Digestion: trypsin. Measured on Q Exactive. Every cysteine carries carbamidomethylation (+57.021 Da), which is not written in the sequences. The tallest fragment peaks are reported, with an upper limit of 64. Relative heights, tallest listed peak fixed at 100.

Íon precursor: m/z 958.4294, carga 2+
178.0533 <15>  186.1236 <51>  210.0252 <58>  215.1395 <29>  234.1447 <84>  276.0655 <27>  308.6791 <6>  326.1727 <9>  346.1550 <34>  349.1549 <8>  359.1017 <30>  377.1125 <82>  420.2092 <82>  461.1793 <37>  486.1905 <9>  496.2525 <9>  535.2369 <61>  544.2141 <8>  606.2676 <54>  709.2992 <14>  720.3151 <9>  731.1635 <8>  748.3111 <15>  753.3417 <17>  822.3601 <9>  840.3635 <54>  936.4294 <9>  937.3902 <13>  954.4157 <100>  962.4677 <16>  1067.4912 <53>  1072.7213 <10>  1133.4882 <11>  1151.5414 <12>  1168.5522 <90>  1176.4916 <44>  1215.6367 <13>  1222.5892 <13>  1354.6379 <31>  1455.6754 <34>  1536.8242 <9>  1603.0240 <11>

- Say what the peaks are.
  y2 +SK 234.1447, y4 +GE 420.2092, y5 +D 535.2369, y6 +A 606.2676, y7 +F 753.3417, y8 +S 840.3635, y9 +N 954.4157, y10 +I 1067.4912, y11 +T 1168.5522, y12 +W 1354.6379, y13 +T 1455.6754, b2 +GK 186.1236, b3 +C 346.1550, b4 +D 461.1793, b6 +TW 748.3111, y8-H2O 822.3601, y9-NH3 937.3902, b5-H2O 544.2141, a6 720.3151, int TI 215.1395, int CD 276.0655, int CDT-H2O 359.1017, int CDT 377.1125

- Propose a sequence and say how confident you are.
  GKCDTWTINSFADGESK
Posterior probability: 99%
Other possibilities: none close

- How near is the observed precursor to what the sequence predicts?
  From the calculated m/z, 958.4282, an error of +1.3 ppm follows.

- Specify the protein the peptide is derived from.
  Serotransferrin-1 (tf1, P80426), residues 351 to 367; it is shared, with other genes numbering 4.

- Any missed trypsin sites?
  Uncut after K2; total 1.

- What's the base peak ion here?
  m/z: 954.4157 | Ion: y9 | Description: the last 9 residues (NSFADGESK), charge 1+